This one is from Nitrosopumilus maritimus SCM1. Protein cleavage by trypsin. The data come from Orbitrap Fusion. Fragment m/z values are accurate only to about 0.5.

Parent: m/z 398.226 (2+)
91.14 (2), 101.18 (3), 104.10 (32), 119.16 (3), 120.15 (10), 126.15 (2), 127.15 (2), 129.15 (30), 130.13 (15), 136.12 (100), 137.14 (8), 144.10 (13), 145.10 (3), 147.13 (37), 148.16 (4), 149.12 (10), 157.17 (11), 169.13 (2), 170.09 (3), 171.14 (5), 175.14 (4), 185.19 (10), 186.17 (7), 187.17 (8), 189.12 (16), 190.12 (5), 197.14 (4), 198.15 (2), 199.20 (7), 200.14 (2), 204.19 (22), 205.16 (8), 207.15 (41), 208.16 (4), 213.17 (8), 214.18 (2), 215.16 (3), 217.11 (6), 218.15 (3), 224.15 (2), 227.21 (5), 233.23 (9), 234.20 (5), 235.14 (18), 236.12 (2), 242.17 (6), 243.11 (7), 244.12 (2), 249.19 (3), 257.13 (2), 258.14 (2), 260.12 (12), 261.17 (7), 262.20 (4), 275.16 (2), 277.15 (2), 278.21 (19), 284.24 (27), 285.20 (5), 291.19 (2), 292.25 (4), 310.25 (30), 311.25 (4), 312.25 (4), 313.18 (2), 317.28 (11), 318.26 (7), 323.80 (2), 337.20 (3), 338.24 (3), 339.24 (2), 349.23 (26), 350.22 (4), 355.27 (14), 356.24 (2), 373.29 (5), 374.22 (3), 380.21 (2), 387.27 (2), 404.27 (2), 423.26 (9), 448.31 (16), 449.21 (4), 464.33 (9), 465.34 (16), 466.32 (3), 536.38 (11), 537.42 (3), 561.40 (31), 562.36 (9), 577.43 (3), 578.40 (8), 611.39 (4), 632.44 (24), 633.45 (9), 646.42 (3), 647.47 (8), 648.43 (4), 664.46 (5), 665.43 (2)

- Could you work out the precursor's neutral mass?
  (m/z − 1.00728) × 2 = 794.437 Da.

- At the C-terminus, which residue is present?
  Lysine (K).

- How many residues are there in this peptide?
  Residue count: 7.

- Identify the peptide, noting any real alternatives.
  {"YALVAMK": "near certain"}

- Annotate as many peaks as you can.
  207.15,a2
147.13,y1
104.10,M immonium
561.40,y5
129.15,y1-H2O
349.23,y3
632.44,y6
278.21,y2
235.14,b2
448.31,y4
260.12,y2-H2O
633.45,y6 iso1
562.36,y5 iso1
217.11,b2-H2O
350.22,y3 iso1
449.21,y4 iso1

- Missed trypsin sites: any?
  Zero missed sites.

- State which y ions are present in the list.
  y1, y2, y3, y4, y5 and y6.